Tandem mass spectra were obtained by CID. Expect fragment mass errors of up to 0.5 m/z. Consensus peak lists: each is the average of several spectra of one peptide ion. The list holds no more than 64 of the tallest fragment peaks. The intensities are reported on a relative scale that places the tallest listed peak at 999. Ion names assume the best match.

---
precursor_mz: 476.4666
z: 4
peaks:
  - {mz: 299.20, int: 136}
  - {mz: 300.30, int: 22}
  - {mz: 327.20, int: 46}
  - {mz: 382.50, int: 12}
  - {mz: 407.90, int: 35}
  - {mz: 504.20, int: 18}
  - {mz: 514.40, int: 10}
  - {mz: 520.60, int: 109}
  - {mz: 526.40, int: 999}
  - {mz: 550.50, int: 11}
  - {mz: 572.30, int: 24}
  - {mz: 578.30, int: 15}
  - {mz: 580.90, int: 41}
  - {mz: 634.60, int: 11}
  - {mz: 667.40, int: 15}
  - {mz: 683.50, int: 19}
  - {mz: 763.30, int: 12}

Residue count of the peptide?
15 amino acid residues.

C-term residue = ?
Lysine, symbol K.

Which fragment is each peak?
526.40 [y13^3+], 299.20 [a2], 327.20 [b2], 407.90 [y6^2+]

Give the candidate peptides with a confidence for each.
1. YYPNHEAVDFYGHYK: 0.99

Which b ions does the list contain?
b2.

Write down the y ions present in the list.
y6 and y13.

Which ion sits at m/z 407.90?
The ion at m/z 407.90 is y6^2+, corresponding to the last 6 residues (FYGHYK), charge 2+.

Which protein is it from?
6-phospho-beta-glucosidase BglA (bglA, Q46829), residues 60 to 74.